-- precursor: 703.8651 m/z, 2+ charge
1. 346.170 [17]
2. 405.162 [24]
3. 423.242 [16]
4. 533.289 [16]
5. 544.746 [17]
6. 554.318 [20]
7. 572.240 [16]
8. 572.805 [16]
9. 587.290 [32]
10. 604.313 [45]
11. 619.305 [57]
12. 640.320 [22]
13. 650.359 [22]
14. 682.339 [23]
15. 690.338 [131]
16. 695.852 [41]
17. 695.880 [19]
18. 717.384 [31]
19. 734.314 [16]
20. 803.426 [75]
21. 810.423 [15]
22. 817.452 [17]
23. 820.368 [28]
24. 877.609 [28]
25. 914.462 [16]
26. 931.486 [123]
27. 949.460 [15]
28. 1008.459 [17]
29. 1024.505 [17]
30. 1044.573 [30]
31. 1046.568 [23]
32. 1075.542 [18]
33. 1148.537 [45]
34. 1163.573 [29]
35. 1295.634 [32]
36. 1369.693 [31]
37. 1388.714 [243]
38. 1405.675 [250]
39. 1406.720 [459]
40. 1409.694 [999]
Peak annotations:
y4	619.305
y5	690.338
y6	803.426
y7	931.486
y8	1044.573
b5	604.313
b6	717.384
y7-NH3	914.462
b5-NH3	587.290
parent	1406.720
What it could be:
1. QAYIQLAK[hydroxyisobutyryl]DDR, good, 90%
Mods: hydroxyisobutyrylation on K8 | Error: -3.2 ppm | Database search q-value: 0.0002 | Source protein: Transcription factor A, mitochondrial (Tfam, P40630) | Organism: Mus musculus | Observed mass: 1405.716 Da

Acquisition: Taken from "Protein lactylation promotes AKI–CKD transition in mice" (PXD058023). The sample material stems from Mus musculus. Digested with trypsin. Acquisition instrument: timsTOF Pro. The peak lists were processed by MaxQuant, which moves fragments of known charge to their 1+ m/z.